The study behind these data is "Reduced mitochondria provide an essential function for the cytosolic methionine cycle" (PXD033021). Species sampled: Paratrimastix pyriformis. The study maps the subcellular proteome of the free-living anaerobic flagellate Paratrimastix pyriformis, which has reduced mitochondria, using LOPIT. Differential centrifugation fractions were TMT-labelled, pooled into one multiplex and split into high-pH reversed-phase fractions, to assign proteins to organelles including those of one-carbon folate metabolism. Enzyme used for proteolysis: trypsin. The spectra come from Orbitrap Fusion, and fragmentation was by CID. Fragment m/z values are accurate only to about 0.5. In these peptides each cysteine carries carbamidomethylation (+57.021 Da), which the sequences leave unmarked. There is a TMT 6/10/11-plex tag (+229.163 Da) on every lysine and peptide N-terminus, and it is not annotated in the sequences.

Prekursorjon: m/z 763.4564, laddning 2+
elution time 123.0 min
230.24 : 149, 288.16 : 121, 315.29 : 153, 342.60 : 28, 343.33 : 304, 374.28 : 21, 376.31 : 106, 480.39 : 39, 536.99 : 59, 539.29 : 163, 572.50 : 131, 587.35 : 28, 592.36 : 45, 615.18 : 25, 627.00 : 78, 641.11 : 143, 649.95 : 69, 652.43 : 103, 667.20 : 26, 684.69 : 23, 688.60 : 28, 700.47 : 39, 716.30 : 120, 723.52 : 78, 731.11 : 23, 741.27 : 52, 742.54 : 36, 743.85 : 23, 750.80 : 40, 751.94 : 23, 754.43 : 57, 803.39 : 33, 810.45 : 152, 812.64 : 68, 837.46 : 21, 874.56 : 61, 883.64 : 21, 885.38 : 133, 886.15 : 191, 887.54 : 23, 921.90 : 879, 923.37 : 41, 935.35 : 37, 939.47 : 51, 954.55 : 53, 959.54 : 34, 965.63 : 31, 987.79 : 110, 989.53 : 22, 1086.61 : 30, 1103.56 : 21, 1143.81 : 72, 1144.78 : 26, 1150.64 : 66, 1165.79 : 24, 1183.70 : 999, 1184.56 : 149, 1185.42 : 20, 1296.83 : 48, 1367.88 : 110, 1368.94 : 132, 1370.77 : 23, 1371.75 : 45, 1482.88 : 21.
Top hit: LPFESALYK
Probability: 99%
Also possible: n/a
Formula: C68[13C]8H118N12[15N]2O18
Theoretical neutral mass: 1524.8958 Da
Share of listed intensity explained: 45%
Bond coverage: 8 of 8
Source protein: Inositol 1 (PAPYR_211, A0ABQ8UZI5)
Neutral mass: 1524.898 Da
Identified fragments:
230.24 : 149 <?>, 288.16 : 121 <?>, 315.29 : 153 <a1>, 342.60 : 28 <?>, 343.33 : 304 <b1>, 374.28 : 21 <?>, 376.31 : 106 <y1>, 480.39 : 39 <?>, 536.99 : 59 <?>, 539.29 : 163 <y2>, 572.50 : 131 <?>, 587.35 : 28 <b3>, 592.36 : 45 <y8²⁺>, 615.18 : 25 <?>, 627.00 : 78 <?>, 641.11 : 143 <?>, 649.95 : 69 <?>, 652.43 : 103 <y3>, 667.20 : 26 <?>, 684.69 : 23 <?>, 688.60 : 28 <?>, 700.47 : 39 <?>, 716.30 : 120 <b4>, 723.52 : 78 <y4>, 731.11 : 23 <?>, 741.27 : 52 <?>, 742.54 : 36 <?>, 743.85 : 23 <?>, 750.80 : 40 <?>, 751.94 : 23 <?>, 754.43 : 57 <p-H2O²⁺>, 803.39 : 33 <b5>, 810.45 : 152 <y5>, 812.64 : 68 <?>, 837.46 : 21 <?>, 874.56 : 61 <b6>, 883.64 : 21 <?>, 885.38 : 133 <?>, 886.15 : 191 <?>, 887.54 : 23 <?>, 921.90 : 879 <?>, 923.37 : 41 <?>, 935.35 : 37 <?>, 939.47 : 51 <y6>, 954.55 : 53 <?>, 959.54 : 34 <a7>, 965.63 : 31 <?>, 987.79 : 110 <?>, 989.53 : 22 <?>, 1086.61 : 30 <y7>, 1103.56 : 21 <?>, 1143.81 : 72 <?>, 1144.78 : 26 <?>, 1150.64 : 66 <b8>, 1165.79 : 24 <y8-H2O>, 1183.70 : 999 <y8>, 1184.56 : 149 <y8 13C>, 1185.42 : 20 <?>, 1296.83 : 48 <?>, 1367.88 : 110 <?>, 1368.94 : 132 <?>, 1370.77 : 23 <?>, 1371.75 : 45 <?>, 1482.88 : 21 <?>.